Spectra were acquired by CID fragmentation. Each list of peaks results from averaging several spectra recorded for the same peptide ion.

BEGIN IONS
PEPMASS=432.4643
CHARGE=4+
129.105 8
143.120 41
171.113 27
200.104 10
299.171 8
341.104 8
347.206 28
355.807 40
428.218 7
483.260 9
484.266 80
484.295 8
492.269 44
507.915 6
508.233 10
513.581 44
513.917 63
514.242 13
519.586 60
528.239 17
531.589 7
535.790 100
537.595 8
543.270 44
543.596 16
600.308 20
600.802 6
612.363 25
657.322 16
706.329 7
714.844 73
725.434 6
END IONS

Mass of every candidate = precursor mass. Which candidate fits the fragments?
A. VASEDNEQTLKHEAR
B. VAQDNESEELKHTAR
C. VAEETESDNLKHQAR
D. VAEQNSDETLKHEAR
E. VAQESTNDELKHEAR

Answer: B
Count the b and y ions that match: 3 for A, 14 for B, 3 for C, 5 for D and 6 for E.

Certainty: 99%
Peak annotations: 143.120 is a2, 171.113 is b2, 200.104 is internal AQ, 299.171 is b3, 347.206 is y3, 428.218 is p-NH3++++, 483.260 is y8-H2O++, 484.266 is y4, 492.269 is y8++, 519.586 is y13+++, 528.239 is b5, 535.790 is y9++, 543.270 is y14+++, 543.596 is y14+++ isotope, 600.308 is y10++, 600.802 is y10++ isotope, 612.363 is y5, 657.322 is y11++, 706.329 is y12-NH3++, 714.844 is y12++, 725.434 is y6